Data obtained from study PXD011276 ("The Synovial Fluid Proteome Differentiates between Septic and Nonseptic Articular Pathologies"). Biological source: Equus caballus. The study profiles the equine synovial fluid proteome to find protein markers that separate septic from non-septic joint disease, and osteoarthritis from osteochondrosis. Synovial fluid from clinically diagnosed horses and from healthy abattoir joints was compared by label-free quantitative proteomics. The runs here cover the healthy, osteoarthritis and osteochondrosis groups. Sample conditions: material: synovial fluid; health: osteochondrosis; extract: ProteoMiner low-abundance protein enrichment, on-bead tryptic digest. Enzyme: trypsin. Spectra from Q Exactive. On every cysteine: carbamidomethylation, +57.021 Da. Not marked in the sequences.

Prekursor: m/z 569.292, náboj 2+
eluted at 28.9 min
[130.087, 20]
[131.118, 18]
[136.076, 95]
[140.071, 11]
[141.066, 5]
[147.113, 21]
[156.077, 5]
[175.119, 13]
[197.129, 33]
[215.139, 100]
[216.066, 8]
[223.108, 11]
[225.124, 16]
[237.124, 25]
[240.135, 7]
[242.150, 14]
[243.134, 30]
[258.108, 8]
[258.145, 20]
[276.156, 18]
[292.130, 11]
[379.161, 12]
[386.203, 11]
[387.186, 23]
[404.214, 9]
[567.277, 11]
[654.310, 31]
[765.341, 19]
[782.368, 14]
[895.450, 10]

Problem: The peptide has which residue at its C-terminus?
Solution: Residue: lysine (K).

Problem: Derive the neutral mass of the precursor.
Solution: The neutral mass is 1136.569 Da, from (m/z − 1.00728) × 2.

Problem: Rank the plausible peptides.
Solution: ELLQSYQEK
Conf.: 99%

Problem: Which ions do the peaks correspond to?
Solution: y1-NH3 (130.09); imm. Y (136.08); y1 (147.11); a2 (215.14); b2-H2O (225.12); internal LQ (242.15); b2 (243.13); internal QE (258.11); y2-H2O (258.15); y2 (276.16); internal YQ (292.13); internal QSY (379.16); y3-H2O (386.20); y3-NH3 (387.19); y3 (404.21); y4 (567.28); y5 (654.31); y6-NH3 (765.34); y6 (782.37); y7 (895.45)

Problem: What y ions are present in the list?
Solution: y1, y2, y3, y4, y5, y6 and y7.